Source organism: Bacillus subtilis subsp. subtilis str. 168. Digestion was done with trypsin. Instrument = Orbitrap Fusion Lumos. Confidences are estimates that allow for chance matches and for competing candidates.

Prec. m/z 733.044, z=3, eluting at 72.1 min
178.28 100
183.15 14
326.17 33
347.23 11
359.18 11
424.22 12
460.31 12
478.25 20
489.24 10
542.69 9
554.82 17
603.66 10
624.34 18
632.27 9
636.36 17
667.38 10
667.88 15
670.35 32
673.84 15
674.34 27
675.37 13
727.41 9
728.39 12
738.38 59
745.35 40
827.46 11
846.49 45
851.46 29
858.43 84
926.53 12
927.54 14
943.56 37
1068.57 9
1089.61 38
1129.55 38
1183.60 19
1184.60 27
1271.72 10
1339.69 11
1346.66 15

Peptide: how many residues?
It contains 18 residues.

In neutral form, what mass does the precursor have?
Taking the proton mass 1.00728 off the m/z and then multiplying by 3 gives 2196.110 Da.

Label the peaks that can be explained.
internal PID at 326.17, y3 at 424.22, b8++ at 478.25, internal PIDY at 489.24, y5 at 624.34, b5 at 632.27, y11++ at 670.35, b11++ at 673.84, y6 at 738.38, b6 at 745.35, y7 at 851.46, b7 at 858.43, b9 at 1068.57, y9 at 1129.55, b10 at 1183.60, b10 M+1 at 1184.60, y11 at 1339.69, b11 at 1346.66

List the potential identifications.
TTYHEIIPIDYLNSLNYK
Probability: 99%
Other possibilities: nothing close

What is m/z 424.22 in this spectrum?
The signal at m/z 424.22 is annotated y3: the last 3 residues (NYK), charge 1+.

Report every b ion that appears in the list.
b5, b6, b7, b8, b9, b10 and b11.

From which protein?
Uncharacterized N-acetyltransferase YuaI (yuaI, O32075), residues 25 to 42.

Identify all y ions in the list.
y3, y5, y6, y7, y9 and y11.